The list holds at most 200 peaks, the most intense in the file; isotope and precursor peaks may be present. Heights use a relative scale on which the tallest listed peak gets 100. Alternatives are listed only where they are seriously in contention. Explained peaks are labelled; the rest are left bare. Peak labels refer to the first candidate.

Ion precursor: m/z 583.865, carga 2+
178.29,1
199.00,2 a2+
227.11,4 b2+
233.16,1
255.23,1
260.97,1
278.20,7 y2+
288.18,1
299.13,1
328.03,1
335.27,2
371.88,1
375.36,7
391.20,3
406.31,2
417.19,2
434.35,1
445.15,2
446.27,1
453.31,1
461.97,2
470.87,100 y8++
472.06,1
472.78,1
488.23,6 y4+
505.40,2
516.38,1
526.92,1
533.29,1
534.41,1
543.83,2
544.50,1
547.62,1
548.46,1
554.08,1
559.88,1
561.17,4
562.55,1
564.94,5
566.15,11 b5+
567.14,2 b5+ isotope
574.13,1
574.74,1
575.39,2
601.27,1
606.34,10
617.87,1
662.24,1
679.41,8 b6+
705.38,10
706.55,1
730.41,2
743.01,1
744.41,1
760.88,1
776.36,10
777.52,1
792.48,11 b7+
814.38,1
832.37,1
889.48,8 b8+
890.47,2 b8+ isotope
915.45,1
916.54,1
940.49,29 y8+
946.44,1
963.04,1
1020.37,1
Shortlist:
1. LIPLELIPMK, probability 0.99
Molecular formula: C56H99N11O13S; Bonds covered: 5 of 9; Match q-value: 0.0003; Observed mass: 1165.715 Da; Residues the ladder does not order: P3-E5, M9-K10

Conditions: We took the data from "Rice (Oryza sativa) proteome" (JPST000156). The specimen is from Oryza sativa. Sample details: material: undifferentiated cultured cells; extract: tryptic digest. For digestion, trypsin was used. Data were collected on LTQ Orbitrap. MS2 resolution: low (0.5 m/z tolerance).